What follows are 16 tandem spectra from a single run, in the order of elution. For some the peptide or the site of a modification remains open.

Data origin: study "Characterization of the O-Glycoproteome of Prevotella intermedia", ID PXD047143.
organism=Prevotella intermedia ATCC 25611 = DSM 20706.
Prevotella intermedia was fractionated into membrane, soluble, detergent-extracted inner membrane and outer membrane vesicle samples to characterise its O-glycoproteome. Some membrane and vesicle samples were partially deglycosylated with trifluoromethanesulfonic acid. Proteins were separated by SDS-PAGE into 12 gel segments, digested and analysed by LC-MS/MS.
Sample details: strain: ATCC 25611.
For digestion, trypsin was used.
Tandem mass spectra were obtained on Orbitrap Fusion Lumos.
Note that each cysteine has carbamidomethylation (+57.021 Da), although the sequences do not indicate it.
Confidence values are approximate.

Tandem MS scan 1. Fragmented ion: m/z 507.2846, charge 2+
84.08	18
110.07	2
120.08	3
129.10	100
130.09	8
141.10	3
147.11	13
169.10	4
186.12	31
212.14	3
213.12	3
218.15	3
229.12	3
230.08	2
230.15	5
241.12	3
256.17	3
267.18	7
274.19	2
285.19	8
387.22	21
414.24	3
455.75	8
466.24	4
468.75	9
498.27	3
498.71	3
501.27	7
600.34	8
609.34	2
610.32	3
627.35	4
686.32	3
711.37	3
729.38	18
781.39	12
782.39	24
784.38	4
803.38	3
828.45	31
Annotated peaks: 147.11 y1 +K, 387.22 y3 +PE(+14.02), 501.27 y4 +N, 600.34 y5 +V, 729.38 y6 +E, 828.45 y7 +V, 186.12 b2 +GK, 285.19 b3 +V, 414.24 b4 +E, 627.35 b6 +VN, 129.10 y1-H2O, 130.09 y1-NH3, 711.37 y6-H2O, 169.10 b2-NH3, 267.18 b3-H2O, 610.32 b6-NH3, 213.12 int PE(+14.02)-CO, 229.12 int VE, 241.12 int PE(+14.02), 84.08 immonium K-NH3
Proposed sequence: GKVEVNPE(+14.02)K (confidence 90%)
Modifications: methylation on E8 | Molecular formula: C44H76N12O15 | Backbone bonds with an ion: 6 of 8 | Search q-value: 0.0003 | Neutral mass: 1012.555 Da

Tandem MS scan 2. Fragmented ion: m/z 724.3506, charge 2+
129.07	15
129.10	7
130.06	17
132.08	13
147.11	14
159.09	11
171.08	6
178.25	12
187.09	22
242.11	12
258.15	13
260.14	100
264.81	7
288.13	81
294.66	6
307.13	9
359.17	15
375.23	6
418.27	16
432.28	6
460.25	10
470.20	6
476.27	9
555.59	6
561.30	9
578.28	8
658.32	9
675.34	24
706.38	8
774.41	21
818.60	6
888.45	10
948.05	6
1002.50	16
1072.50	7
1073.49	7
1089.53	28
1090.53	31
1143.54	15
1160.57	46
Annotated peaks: 147.11 y1 +K, 460.25 y4 +NAQ, 561.30 y5 +T, 675.34 y6 +N, 774.41 y7 +V, 888.45 y8 +N, 1002.50 y9 +N, 1089.53 y10 +S, 1160.57 y11 +A, 288.13 b2 +TW, 359.17 b3 +A, 129.10 y1-H2O, 258.15 y2-NH3, 658.32 y6-NH3, 1072.50 y10-NH3, 1143.54 y11-NH3, 260.14 a2, 159.09 immonium W, 1073.49 y10-NH3 13C, 1090.53 y10 13C
Proposed sequence: TWASNNVNTNAQK (confidence 99%)
Modifications: none | Molecular formula: C60H94N20O22 | Backbone bonds with an ion: 9 of 12 | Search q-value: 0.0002 | Neutral mass: 1446.687 Da

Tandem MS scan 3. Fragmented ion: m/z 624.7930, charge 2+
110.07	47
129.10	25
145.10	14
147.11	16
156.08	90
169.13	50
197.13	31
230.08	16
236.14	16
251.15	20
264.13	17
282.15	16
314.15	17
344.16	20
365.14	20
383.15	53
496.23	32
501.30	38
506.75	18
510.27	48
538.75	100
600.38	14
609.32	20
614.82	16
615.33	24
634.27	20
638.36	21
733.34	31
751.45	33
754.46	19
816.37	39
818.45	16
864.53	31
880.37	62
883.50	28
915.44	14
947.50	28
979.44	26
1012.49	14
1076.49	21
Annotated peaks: 147.11 y1 +K, 634.27 y5, 733.34 y6 +V, 880.37 y7 +M(+15.99), 979.44 y8 +V, 1076.49 y9 +P, 538.75 y9^2+, 129.10 y1-H2O, 816.37 y7-CH4SO, 915.44 y8-CH4SO, 1012.49 y9-CH4SO, 506.75 y9-CH4SO^2+, 145.10 a2, 344.16 int PVM(+15.99)
Proposed sequence: ATPVM(+15.99)VDDNE(+14.02)K (confidence 55%); alternatively ATPVM(+15.99)VD(+14.02)DNEK (confidence 15%); alternatively ATPVM(+15.99)VDD(+14.02)NEK (confidence 15%)
These differ only in where the modification sits.
Neutral mass: 1247.571 Da

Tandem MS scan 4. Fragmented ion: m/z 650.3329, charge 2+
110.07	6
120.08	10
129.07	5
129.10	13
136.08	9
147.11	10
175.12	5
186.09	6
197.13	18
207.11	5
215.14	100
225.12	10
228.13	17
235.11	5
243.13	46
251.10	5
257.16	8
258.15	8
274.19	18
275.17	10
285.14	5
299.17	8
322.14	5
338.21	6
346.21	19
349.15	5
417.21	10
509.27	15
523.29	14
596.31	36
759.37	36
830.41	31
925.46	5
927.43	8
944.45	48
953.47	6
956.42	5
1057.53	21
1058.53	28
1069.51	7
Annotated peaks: none made
Proposed sequence: unassigned
Neutral mass: 1298.651 Da

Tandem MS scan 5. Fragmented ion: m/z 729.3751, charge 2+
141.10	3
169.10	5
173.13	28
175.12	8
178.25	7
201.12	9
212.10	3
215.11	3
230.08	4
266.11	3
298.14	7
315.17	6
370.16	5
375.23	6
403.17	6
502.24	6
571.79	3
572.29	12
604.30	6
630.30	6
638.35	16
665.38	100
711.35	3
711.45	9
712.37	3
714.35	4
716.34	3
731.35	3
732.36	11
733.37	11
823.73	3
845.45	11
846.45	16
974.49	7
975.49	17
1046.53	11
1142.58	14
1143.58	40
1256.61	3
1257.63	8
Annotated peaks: 175.12 y1 +R, 375.23 y3 +SL, 604.30 y5 +ND, 732.36 y6 +Q, 845.45 y7 +I, 974.49 y8 +E, 1142.58 y10 +PA, 571.79 y10^2+, 1256.61 y11 +N, 201.12 b2 +SI, 315.17 b3 +N, 714.35 y6-H2O, 298.14 b3-NH3, 173.13 a2, 572.29 y10^2+ 13C, 733.37 y6 13C, 846.45 y7 13C, 975.49 y8 13C, 1143.58 y10 13C, 1257.63 y11 13C
Proposed sequence: SINPAEIQNDSLR selected as M+1 (confidence 99%)
Modifications: none | Molecular formula: C60H101N19O23 | Backbone bonds with an ion: 8 of 12 | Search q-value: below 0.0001 | Neutral mass: 1456.736 Da (M+1 peak)

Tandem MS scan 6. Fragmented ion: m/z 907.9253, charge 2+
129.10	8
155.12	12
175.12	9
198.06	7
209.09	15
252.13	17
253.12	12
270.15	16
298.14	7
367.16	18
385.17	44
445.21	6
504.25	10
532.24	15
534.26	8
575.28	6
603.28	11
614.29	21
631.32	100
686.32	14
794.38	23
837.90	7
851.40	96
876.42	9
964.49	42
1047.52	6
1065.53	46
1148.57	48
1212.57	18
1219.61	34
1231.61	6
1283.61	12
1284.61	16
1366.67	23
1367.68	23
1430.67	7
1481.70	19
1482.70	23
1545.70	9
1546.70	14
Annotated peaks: 175.12 y1 +R, 534.26 y5, 631.32 y6 +P, 794.38 y7 +Y, 851.40 y8 +G, 964.49 y9 +I, 1065.53 y10 +T, 1212.57 y11 +M(+15.99), 1283.61 y12 +A, 1430.67 y13 +F, 1545.70 y14 +D, 270.15 b2 +(+26.02)-DK, 385.17 b3 +D, 532.24 b4 +F, 603.28 b5 +A, 614.29 y6-NH3, 1047.52 y10-H2O, 1148.57 y11-CH4SO, 1219.61 y12-CH4SO, 1366.67 y13-CH4SO, 1481.70 y14-CH4SO, 252.13 b2-H2O, 253.12 b2-NH3, 367.16 b3-H2O, 686.32 b6-CH4SO, 504.25 a4, 575.28 a5, 1284.61 y12 13C, 1367.68 y13-CH4SO 13C, 1482.70 y14-CH4SO 13C, 1546.70 y14 13C
Proposed sequence: (+26.02)-DKDFAM(+15.99)TIGYPGSTNR (confidence 85%); alternatively other (confidence 15%)
Modifications: an acetaldehyde adduct on the N-terminus and oxidation on M6 | Backbone bonds with an ion: 11 of 15 | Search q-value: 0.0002 | Neutral mass: 1813.836 Da

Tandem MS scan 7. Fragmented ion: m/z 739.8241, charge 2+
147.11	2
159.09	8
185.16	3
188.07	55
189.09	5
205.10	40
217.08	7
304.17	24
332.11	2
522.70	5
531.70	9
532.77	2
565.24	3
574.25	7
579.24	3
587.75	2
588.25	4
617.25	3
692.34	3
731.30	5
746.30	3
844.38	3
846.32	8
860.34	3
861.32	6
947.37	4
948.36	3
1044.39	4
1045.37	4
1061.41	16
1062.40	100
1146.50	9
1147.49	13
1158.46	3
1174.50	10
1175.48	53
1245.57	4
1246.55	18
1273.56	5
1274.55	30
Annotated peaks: 205.10 y1 +W, 304.17 y2 +V, 217.08 b2 +SE, 332.11 b3 +D, 617.25 b5 +ER, 746.30 b6 +E, 861.32 b7 +N(+0.98), 948.36 b8 +S, 1062.40 b9 +N, 531.70 b9^2+, 1175.48 b10 +I, 588.25 b10^2+, 1274.55 b11 +V, 844.38 y7-H2O, 1044.39 b9-H2O, 1045.37 b9-NH3, 522.70 b9-H2O^2+, 1158.46 b10-NH3, 579.24 b10-H2O^2+, 189.09 a2, 1147.49 a10, 1246.55 a11, 159.09 immonium W
Proposed sequence: SEDEREN(+0.98)SNIVW (confidence 50%); alternatively SEDERENSN(+0.98)IVW (confidence 50%)
These differ only in where the modification sits.
Neutral mass: 1477.634 Da

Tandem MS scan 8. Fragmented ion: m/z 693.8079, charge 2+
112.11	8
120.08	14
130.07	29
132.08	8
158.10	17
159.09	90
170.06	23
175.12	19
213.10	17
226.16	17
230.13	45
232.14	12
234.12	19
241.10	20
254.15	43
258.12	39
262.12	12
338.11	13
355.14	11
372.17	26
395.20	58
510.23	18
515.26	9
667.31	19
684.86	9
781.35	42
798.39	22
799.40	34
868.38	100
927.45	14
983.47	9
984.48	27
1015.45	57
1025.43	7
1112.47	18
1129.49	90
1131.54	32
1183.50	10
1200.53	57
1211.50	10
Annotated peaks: none made
Proposed sequence: unassigned
Neutral mass: 1385.601 Da

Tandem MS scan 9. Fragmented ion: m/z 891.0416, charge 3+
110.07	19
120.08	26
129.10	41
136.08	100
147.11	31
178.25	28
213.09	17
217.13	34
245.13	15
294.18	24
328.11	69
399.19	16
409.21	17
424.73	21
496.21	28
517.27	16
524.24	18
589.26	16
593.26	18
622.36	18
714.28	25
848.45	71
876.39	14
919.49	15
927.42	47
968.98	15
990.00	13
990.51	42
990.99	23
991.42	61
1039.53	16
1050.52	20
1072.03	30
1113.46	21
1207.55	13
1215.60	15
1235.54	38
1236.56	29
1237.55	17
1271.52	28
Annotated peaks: 147.11 y1 +K, 294.18 y2 +F, 409.21 y3 +D, 524.24 y4 +D, 1113.46 y9, 1271.52 y11 +GT, 876.39 b7, 991.42 b8 +D, 496.21 b8^2+, 1235.54 b10 +PF, 129.10 y1-H2O, 927.42 b8-CH4SO, 1207.55 a10, 120.08 immonium F, 136.08 immonium Y
Proposed sequence: IDRNETM(+15.99)DPFYGTSNDICDDFK selected as M+2 (confidence 90%)
Modifications: oxidation on M7 | Molecular formula: C112H165N29O43S2 | Backbone bonds with an ion: 9 of 21 | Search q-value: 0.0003 | Neutral mass: 2670.103 Da (M+2 peak)

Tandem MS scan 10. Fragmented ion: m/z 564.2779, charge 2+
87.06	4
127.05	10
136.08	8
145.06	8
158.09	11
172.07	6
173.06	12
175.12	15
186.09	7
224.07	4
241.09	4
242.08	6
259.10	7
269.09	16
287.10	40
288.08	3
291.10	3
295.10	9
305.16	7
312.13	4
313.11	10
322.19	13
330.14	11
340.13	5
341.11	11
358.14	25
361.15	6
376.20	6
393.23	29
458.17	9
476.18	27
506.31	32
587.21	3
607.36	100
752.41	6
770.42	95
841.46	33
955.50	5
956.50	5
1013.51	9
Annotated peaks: 175.12 y1 +R, 322.19 y2 +F, 393.23 y3 +A, 506.31 y4 +L, 607.36 y5 +T, 770.42 y6 +Y, 841.46 y7 +A, 955.50 y8 +N, 173.06 b2 +N(+0.98)G, 287.10 b3 +N, 358.14 b4 +A, 158.09 y1-NH3, 305.16 y2-NH3, 376.20 y3-NH3, 752.41 y6-H2O, 269.09 b3-H2O, 340.13 b4-H2O, 341.11 b4-NH3, 145.06 a2, 259.10 a3, 330.14 a4, 172.07 int GN, 186.09 int NA, 87.06 immonium N, 136.08 immonium Y, 956.50 y8 13C
Proposed sequence: N(+0.98)GNAYTLAFR (confidence 85%); alternatively NGN(+0.98)AYTLAFR (confidence 5%)
These differ only in where the modification sits.
Modifications: deamidation on N1 | Molecular formula: C50H74N14O16 | Backbone bonds with an ion: 8 of 9 | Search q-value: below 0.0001 | Neutral mass: 1126.541 Da

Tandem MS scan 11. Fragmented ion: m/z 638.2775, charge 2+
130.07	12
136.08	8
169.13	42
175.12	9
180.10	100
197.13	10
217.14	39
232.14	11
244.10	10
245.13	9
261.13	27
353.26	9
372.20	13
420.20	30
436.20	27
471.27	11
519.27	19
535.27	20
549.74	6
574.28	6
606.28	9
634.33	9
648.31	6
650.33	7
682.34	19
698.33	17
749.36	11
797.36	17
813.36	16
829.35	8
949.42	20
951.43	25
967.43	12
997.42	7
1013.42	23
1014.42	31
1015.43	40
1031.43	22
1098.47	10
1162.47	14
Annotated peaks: 175.12 y1 +R, 232.14 y2 +G, 420.20 y4 +GM, 519.27 y5 +V, 682.34 y6 +Y, 797.36 y7 +D, 1015.43 y8 +W(+31.99), 1162.47 y9 +M(+15.99), 261.13 b2 +IM(+15.99), 997.42 y8-H2O, 1098.47 y9-CH4SO, 197.13 b2-CH4SO, 606.28 precursor-CH4SO^2+, 136.08 immonium Y
Proposed sequence: IM(+15.99)W(+31.99)DYVGMGR (confidence 85%); alternatively other (confidence 15%)
Modifications: oxidation on M2 and dioxidation on W3 | Molecular formula: C55H82N14O17S2 | Backbone bonds with an ion: 8 of 9 | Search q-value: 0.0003 | From protein: succinate dehydrogenase (sdhA, A0A0S3UKA6) | Position in protein: 529-538 | Species: Prevotella intermedia | Neutral mass: 1274.540 Da

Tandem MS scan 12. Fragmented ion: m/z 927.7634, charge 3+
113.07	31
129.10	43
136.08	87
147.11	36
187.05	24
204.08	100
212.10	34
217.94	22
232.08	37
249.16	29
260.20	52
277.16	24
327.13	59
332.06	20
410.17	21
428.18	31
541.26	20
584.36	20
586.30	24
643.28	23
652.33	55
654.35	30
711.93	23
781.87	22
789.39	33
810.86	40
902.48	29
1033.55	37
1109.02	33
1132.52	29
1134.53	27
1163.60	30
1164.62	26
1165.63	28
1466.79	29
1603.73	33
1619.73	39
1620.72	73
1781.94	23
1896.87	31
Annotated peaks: 147.11 y1 +K, 260.20 y2 +L, 652.33 y5 +YND, 789.39 y6 +H, 902.48 y7 +I, 1132.52 y9 +DD, 781.87 y13^2+, 1619.73 y14 +G, 232.08 b2 +CA, 129.10 y1-H2O, 204.08 a2, 327.13 int PND, 428.18 int PNDT, 654.35 int PNDTLL, 136.08 immonium Y, 1620.72 y14 13C
Proposed sequence: CAPNDTLLYIGTDDVDDIHYNDLK selected as M+1 (confidence 90%)
Modifications: only the fixed ones | Molecular formula: C120H182N30O44S | Backbone bonds with an ion: 9 of 23 | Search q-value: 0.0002 | Neutral mass: 2780.268 Da (M+1 peak)

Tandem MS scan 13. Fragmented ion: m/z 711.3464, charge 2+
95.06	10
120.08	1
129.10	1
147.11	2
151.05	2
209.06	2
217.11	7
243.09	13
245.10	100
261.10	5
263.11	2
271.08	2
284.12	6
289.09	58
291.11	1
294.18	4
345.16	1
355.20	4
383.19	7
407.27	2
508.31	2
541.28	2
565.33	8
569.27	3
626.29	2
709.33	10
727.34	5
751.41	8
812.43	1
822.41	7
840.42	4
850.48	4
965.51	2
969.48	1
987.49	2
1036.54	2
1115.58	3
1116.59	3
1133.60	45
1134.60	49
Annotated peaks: 147.11 y1 +K, 294.18 y2 +F, 407.27 y3 +I, 508.31 y4 +T, 565.33 y5 +G, 751.41 y6 +W, 850.48 y7 +V, 965.51 y8 +D, 1036.54 y9 +A, 1133.60 y10 +P, 289.09 b2 +E(+21.98)H, 129.10 y1-H2O, 1115.58 y10-H2O, 271.08 b2-H2O, 261.10 a2, 284.12 int PAD, 345.16 int WGT, 383.19 int PADV, 569.27 int PADVW, 626.29 int PADVWG, 120.08 immonium F, 1116.59 y10-H2O 13C, 1134.60 y10 13C
Proposed sequence: EHPADVWGTIFK, carrying a sodium ion in place of a proton (+21.982 Da) at an undetermined site (confidence 90%)
Neutral mass: 1420.678 Da

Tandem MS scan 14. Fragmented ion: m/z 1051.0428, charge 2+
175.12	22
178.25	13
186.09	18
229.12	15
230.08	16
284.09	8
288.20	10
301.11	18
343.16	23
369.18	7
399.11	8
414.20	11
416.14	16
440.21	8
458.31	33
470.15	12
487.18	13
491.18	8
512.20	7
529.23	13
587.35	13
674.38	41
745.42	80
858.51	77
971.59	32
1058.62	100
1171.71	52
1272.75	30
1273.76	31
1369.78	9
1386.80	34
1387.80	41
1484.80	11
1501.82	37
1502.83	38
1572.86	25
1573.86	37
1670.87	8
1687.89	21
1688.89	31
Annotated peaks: none made
Proposed sequence: none found
Neutral mass: 2100.071 Da

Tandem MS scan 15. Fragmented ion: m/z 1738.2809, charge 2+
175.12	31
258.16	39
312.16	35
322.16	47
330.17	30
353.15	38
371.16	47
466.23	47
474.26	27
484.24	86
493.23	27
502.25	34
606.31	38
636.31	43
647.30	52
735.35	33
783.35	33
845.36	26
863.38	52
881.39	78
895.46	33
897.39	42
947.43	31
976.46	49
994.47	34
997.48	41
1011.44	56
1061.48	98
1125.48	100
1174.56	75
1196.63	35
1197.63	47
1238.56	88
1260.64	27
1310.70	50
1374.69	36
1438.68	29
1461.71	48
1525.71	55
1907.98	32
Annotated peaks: 175.12 y1 +R, 783.35 y6, 897.39 y7 +N, 1011.44 y8 +N, 1125.48 y9 +N, 1238.56 y10 +I, 1438.68 y12 +SI, 1525.71 y13 +S, 502.25 b5, 881.39 b8 +YTD, 994.47 b9 +I, 371.16 b4-H2O, 484.24 b5-H2O, 647.30 b6-H2O, 863.38 b8-H2O, 976.46 b9-H2O, 474.26 a5, 312.16 int TDI-H2O, 330.17 int TDI, 493.23 int IYTD
Proposed sequence: ETASIYTDILESTM(+15.99)DTYSSIINNNMNTVM(+31.99)R (confidence 20%); alternatively ETASIYTDILESTM(+15.99)DTYSSIINNNM(+31.99)NTVMR (confidence 15%); alternatively other (confidence 65%)
These differ only in where the modification sits.
Neutral mass: 3474.547 Da

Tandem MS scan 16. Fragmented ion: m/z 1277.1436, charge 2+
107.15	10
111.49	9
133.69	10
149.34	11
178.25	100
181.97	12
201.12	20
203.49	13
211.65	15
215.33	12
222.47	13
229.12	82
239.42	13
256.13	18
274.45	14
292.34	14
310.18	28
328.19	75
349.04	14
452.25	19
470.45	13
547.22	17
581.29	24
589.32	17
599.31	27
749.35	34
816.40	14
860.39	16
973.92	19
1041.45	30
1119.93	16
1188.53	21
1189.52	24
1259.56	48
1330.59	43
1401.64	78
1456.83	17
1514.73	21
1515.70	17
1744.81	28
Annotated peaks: 589.32 y5, 749.35 y6 +C, 1041.45 y8 +YE, 1188.53 y9 +F, 1259.56 y10 +A, 1330.59 y11 +A, 1401.64 y12 +A, 1514.73 y13 +I, 1744.81 y15 +TE, 229.12 b2 +EV, 328.19 b3 +V, 860.39 y7-H2O, 310.18 b3-H2O, 201.12 a2, 256.13 int PAS, 599.31 int PASITE, 1189.52 y9 13C
Proposed sequence: EVVLPASITEIAAAFYECGE(+14.02)LEK (confidence 45%); alternatively EVVLPASITEIAAAFYECGELE(+14.02)K (confidence 45%)
These differ only in where the modification sits.
Neutral mass: 2552.273 Da